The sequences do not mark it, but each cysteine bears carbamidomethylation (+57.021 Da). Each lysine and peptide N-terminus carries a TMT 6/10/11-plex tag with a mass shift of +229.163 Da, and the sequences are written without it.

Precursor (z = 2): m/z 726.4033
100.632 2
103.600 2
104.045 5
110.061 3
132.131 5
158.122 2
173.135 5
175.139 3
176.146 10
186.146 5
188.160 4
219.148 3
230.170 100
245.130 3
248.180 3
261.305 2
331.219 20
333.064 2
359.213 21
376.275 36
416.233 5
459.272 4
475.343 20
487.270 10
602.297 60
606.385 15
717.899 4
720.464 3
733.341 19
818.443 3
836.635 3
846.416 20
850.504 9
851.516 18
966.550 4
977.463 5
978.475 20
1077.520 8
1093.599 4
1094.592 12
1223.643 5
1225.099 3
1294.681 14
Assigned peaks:
m/z 376.275: y1 +K
m/z 475.343: y2 +V
m/z 606.385: y3 +M
m/z 850.504: y5 +ML
m/z 1093.599: y8 +GAD
m/z 359.213: b1 +E
m/z 416.233: b2 +G
m/z 487.270: b3 +A
m/z 602.297: b4 +D
m/z 733.341: b5 +M
m/z 846.416: b6 +L
m/z 977.463: b7 +M
m/z 331.219: a1
m/z 459.272: a3
m/z 245.130: internal ML
m/z 230.170: cleaved tag
Best candidate: EGADMLMVK
Est. probability: 99%
Could also be: none close
PTMs: only the fixed ones
Molecular formula: C57[13C]8H112N12[15N]2O18S2
Explained intensity: 69%
Backbone bonds with an ion: 8 of 8
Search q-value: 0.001
Measured neutral mass: 1450.792 Da
Stretches of unproven order: none

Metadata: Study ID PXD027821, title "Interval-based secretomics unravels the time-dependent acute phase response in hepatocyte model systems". The sample material stems from Homo sapiens. Sample conditions: material: secretome (cell culture supernatant). Digestion protease: trypsin. Tandem mass spectra were obtained on Q Exactive.